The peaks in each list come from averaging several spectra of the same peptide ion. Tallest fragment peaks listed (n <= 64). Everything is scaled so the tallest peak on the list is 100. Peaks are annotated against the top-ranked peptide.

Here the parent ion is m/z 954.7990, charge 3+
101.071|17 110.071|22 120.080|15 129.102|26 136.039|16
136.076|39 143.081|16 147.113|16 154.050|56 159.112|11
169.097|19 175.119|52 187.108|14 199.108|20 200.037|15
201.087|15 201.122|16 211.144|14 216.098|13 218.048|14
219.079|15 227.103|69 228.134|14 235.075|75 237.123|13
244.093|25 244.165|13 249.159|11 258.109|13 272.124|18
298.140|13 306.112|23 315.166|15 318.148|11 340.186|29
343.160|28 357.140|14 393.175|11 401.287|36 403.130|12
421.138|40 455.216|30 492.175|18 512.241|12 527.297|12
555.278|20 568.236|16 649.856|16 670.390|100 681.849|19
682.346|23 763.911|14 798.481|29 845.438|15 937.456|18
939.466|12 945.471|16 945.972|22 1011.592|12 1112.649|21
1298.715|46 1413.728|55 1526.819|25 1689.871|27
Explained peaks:
y1 +R	175.12
y3 +IL	401.29
y6 +PGD	670.39
y7 +K	798.48
y9 +NV	1011.59
y10 +T	1112.65
y12 +GE	1298.72
y12^2+	649.86
y13 +N(deam)	1413.73
y14 +L	1526.82
y14^2+	763.91
y15 +Y	1689.87
y15^2+	845.44
b2 +SM(ox)	235.08
b3 +A	306.11
b4 +D	421.14
b5 +A	492.18
b4-CH4SO	357.14
b4-H2O	403.13
AP internal	169.10
PE-CO internal	199.11
TN internal	216.10
M(ox)A internal	219.08
PE internal	227.10
GAV internal	228.13
DGA internal	244.09
ADA internal	258.11
APE internal	298.14
TNV internal	315.17
PEI internal	340.19
DGAV internal	343.16
PEID internal	455.22
PEIDG internal	512.24
imm Y	136.08
Likeliest peptide: SM(ox)ADAPEIDGAVYLN(deam)GETNVKPGDILR, secure, 99%
PTMs: oxidation on M2 and deamidation on N15
Elemental formula: C122H196N32O45S
Calculated monoisotopic mass: 2861.3753 Da
Explained intensity: 65%
Cleavages seen: 14 of 26
Protein match: Ribosomal protein uS12 methylthiotransferase RimO (rimO, P0AEI4)
Position in protein: 399-425
Taxon: Escherichia coli

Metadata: The sample under study is from Escherichia coli. The technique used to fragment the peptides was HCD.